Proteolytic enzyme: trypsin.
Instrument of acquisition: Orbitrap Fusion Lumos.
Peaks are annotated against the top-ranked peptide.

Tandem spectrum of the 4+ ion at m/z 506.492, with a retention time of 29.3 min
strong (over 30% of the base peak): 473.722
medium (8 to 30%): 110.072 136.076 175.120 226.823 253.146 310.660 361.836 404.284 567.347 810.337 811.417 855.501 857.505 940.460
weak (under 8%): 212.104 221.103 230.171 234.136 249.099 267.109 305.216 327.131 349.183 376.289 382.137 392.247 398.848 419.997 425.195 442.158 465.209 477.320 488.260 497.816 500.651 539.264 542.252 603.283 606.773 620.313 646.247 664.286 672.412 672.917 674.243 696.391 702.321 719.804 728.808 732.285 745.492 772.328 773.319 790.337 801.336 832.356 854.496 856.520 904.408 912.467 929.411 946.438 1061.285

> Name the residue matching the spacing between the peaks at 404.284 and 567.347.
Delta = 163.063; match: tyrosine (Y) (residue mass 163.063).

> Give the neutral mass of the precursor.
2021.939 Da, obtained as 4 × (m/z − 1.00728).

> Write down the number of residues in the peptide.
A total of 14 residues.

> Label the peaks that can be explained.
110.07,immonium H
136.08,immonium Y
175.12,y1
212.10,internal PN
249.10,internal EH-H2O
253.15,y4++
267.11,internal EH
305.22,tag ion
310.66,y5++
327.13,internal PND
361.84,y9+++
376.29,a1
382.14,internal DEH
404.28,b1
425.20,y7++
442.16,internal PNDD
465.21,y8-NH3++
473.72,y8++
488.26,y4-NH3
539.26,b6++
542.25,y9++
567.35,b2
603.28,y5-NH3
606.77,y10++
620.31,y5
664.29,y11++
696.39,b3
702.32,b9++
719.80,y12-H2O++
728.81,y12++
801.34,y13-H2O++
810.34,y13++
811.42,b4
832.36,y7-NH3
912.47,a5
929.41,y8-NH3
940.46,b5
946.44,y8

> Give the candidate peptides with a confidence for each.
[TMTpro]-VYEDEHPNDDSSRR
Confidence: secure, 99%